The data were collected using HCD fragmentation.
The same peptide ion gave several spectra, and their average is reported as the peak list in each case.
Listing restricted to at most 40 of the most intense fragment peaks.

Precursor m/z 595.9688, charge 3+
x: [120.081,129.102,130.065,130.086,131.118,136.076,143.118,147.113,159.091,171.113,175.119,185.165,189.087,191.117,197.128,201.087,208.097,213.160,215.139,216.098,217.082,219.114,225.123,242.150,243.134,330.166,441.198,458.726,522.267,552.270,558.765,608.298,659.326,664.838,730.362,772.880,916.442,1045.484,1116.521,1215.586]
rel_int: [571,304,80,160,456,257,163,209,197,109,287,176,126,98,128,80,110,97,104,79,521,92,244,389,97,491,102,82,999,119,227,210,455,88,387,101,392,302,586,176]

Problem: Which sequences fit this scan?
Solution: IQSELVAEWAHPYSR
ID confidence: confident, 99%

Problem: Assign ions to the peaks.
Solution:
522.267 → y4
1116.521 → y9
217.082 → int. SE
330.166 → y5^2+
659.326 → y5
916.442 → y7
242.150 → b2
730.362 → y6
1045.484 → y8
175.119 → y1
136.076 → imm Y
225.123 → b2-17
558.765 → y9^2+
608.298 → y10^2+
159.091 → imm W
1215.586 → y10
185.165 → int. LV-28
143.118 → int. VA-28
189.087 → int. SE-28
171.113 → int. VA
215.139 → int. EL-28
441.198 → b4-17
772.880 → y13^2+
213.160 → int. LV
243.134 → int. EL
664.838 → y11^2+
458.726 → y7^2+
201.087 → int. AE
216.098 → int. QS